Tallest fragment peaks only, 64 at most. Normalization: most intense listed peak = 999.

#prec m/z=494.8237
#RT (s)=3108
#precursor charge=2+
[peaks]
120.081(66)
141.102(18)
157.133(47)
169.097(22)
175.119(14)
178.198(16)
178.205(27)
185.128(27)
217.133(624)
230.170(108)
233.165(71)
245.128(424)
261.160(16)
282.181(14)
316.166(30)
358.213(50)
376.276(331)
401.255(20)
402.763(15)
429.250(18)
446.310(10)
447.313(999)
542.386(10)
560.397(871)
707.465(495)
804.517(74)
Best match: LAPFIAK(tmt) - fair; else IAPFIAK(tmt) - speculative
Mass alone cannot separate the I and L versions.
Observed mass: 987.633 Da
What each peak is for the first candidate: imm(F) at 120.081; int AP-CO at 141.102; a(2) at 157.133; int AP at 169.097; b(2) at 185.128; int PF-CO at 217.133; intact tag at 230.170; int FI-CO at 233.165; int PF at 245.128; int FI at 261.160; b(3) at 282.181; int APF at 316.166; int PFI at 358.213; y(1) at 376.276; a(4) at 401.255; y(5)²⁺ at 402.763; b(4) at 429.250; y(2) at 447.313; y(3)-H2O at 542.386; y(3) at 560.397; y(4) at 707.465; y(5) at 804.517

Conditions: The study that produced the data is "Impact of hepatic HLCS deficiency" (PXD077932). Sampled organism(s): Mus musculus. Sample conditions: run type: fraction series; material: liver; genotype: Hlcs floxed; time: 24 h fasted; tmt mix: eGFP-injected control and iCre-injected Hlcs liver knockout; fraction: 9. Protease used: trypsin. Note that the data were acquired on Orbitrap Fusion Lumos with HCD fragmentation.